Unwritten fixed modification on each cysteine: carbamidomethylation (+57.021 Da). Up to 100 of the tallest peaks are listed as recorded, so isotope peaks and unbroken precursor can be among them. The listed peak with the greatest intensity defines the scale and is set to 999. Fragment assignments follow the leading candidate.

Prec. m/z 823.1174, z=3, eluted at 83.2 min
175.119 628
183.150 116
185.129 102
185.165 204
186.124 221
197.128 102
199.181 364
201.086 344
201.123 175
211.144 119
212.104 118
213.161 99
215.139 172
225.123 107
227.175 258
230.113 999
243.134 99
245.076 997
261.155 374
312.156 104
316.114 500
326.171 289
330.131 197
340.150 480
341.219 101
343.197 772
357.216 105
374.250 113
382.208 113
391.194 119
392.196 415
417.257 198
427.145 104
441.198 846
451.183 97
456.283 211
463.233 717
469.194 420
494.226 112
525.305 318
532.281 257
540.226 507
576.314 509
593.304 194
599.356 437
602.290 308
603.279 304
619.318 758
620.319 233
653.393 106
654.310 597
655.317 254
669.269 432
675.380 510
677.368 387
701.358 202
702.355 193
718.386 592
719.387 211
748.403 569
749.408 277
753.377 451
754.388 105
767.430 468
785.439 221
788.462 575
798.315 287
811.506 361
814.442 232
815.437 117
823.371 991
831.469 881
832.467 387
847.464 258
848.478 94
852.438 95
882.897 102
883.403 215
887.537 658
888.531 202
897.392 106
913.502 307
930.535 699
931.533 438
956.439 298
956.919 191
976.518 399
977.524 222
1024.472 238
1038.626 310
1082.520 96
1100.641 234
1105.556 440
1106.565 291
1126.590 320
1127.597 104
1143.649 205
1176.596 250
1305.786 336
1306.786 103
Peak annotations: 175.12 -> y1 +R, 417.26 -> y3 +K[Carbamyl]A, 532.28 -> y4 +D, 619.32 -> y5 +S, 718.39 -> y6 +V, 831.47 -> y7 +L, 930.54 -> y8 +V, 1143.65 -> y10 +NV, 230.11 -> b2 +TQ, 343.20 -> b3 +L, 456.28 -> b4 +I, 785.44 -> b7 +ESI, 602.29 -> y5-NH3, 701.36 -> y6-NH3, 814.44 -> y7-NH3, 913.50 -> y8-NH3, 212.10 -> b2-H2O, 326.17 -> b3-NH3, 767.43 -> b7-H2O, 330.13 -> internal-DDV, 441.20 -> internal-PLDD, 654.31 -> internal-PLDDVN, 620.32 -> y5 iso1, 655.32 -> internal-PLDDVN iso1, 719.39 -> y6 iso1, 832.47 -> y7 iso1, 931.53 -> y8 iso1
Candidate peptides: {"TQLIESIPLDDVNVVLVSDK[Carbamyl]AR": "high"}
Theoretical neutral mass: 2466.3330 Da
Share of listed intensity explained: 36%
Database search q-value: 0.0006
From protein: Uncharacterized protein (DPMN_026635, A0A9D4LRI0)
Taxon: Dreissena polymorpha
Stretches of unproven order: T1-Q2, E5-I7, P8-V12, N13-V14, K20-A21

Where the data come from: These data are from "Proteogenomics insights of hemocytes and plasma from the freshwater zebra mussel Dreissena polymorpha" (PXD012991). Sample organism: Dreissena polymorpha. Digestion protease: trypsin. Spectrometer: Q Exactive.